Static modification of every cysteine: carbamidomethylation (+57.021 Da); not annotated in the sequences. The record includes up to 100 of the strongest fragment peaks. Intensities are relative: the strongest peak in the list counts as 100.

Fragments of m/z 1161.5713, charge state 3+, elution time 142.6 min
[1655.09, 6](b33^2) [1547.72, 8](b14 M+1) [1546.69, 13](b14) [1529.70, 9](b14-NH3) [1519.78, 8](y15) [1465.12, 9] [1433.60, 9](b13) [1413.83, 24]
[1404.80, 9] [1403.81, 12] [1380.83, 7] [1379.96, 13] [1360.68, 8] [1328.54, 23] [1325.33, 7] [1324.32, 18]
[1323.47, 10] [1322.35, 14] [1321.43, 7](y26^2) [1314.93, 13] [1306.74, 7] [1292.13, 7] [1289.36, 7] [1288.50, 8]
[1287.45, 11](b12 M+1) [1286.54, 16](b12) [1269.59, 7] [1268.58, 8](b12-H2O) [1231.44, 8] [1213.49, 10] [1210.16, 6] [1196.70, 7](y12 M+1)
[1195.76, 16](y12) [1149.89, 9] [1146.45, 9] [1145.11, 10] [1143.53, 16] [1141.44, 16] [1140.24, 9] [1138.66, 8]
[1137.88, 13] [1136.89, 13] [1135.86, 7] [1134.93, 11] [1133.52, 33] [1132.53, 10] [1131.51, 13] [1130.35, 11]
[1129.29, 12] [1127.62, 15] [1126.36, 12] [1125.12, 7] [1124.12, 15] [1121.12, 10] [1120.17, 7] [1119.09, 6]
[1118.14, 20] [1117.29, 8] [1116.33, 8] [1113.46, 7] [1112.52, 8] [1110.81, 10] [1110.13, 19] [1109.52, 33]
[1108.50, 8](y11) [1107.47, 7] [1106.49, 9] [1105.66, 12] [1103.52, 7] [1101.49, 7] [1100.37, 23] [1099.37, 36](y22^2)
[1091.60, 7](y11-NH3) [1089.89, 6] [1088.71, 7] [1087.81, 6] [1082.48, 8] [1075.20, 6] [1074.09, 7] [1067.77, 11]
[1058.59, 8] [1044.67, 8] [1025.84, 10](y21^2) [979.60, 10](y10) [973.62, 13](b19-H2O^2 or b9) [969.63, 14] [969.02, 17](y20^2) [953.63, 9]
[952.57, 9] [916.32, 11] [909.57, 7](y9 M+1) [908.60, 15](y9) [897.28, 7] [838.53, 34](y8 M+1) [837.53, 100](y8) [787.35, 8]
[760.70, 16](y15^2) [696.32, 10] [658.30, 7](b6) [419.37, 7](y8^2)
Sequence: DANDNQPSMTVIFLSADGSPQVSEAAPPGQLVAR (confidence 90%)
PTMs: none | Bonds covered: 12 of 33 | Protein match: Protocadherin-16 (DCHS1, Q96JQ0) | Location: 354-387 | Species: Homo sapiens | Residues whose order the peaks leave open: D1-Q6, P7-S8, M9-I12, S15-S19, P20-V22, P27-A33

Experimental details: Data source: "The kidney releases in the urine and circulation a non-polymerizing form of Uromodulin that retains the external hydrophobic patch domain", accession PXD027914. The biological source of the sample is Homo sapiens. Digestion enzyme: trypsin. Note that fragmentation was by CID. Fragment tolerance: 0.5 m/z.